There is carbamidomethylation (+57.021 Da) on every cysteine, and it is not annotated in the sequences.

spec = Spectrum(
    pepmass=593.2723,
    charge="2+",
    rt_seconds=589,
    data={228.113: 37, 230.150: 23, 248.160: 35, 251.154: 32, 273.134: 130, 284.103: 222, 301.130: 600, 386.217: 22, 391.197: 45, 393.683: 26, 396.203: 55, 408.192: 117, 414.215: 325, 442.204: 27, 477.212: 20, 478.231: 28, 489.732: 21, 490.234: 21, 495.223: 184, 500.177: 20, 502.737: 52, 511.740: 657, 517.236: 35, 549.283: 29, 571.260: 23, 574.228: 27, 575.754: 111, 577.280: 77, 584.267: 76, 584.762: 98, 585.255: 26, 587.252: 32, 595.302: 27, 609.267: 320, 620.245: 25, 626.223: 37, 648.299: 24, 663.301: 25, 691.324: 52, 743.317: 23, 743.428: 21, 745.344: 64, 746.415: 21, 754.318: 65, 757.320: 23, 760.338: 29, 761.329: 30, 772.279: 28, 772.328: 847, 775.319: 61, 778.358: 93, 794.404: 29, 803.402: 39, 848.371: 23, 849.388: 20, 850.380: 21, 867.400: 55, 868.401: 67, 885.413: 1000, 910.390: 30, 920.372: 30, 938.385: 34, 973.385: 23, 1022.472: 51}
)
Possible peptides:
#1 YHLYNSCTK - almost certain, 99%
PTMs: only the fixed ones
Molecular formula: C52H76N14O16S
Monoisotopic mass: 1184.5284 Da
Share of listed intensity explained: 81%
Bond coverage: 7 of 8
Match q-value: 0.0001
Fragment assignments: 230.150: y2-H2O | 248.160: y2 | 273.134: a2 | 301.130: b2 | 386.217: a3 | 391.197: LYN internal | 396.203: b3-H2O | 408.192: y3 | 414.215: b3 | 477.212: y4-H2O | 478.231: LYNS internal | 495.223: y4 | 502.737: y8-H2O^2 | 511.740: y8^2 | 549.283: a4 | 577.280: b4 | 584.267: precursor-H2O^2 | 584.762: precursor-NH3^2 | 609.267: y5 | 691.324: b5 | 754.318: y6-H2O | 760.338: b6-H2O | 761.329: b6-NH3 | 772.328: y6 | 778.358: b6 | 867.400: y7-H2O | 885.413: y7 | 910.390: a7 | 920.372: b7-H2O | 938.385: b7 | 1022.472: y8

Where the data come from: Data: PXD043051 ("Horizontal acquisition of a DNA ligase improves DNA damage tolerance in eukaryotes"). Sample species: Adineta vaga. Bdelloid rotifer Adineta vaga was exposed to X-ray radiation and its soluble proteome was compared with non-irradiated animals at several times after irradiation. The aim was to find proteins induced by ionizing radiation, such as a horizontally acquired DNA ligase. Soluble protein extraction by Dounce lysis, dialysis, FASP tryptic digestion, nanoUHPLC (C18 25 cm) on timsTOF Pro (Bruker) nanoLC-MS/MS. The sample: material: whole animal soluble protein extract. Enzymatic digestion was performed using trypsin. MS used: timsTOF Pro.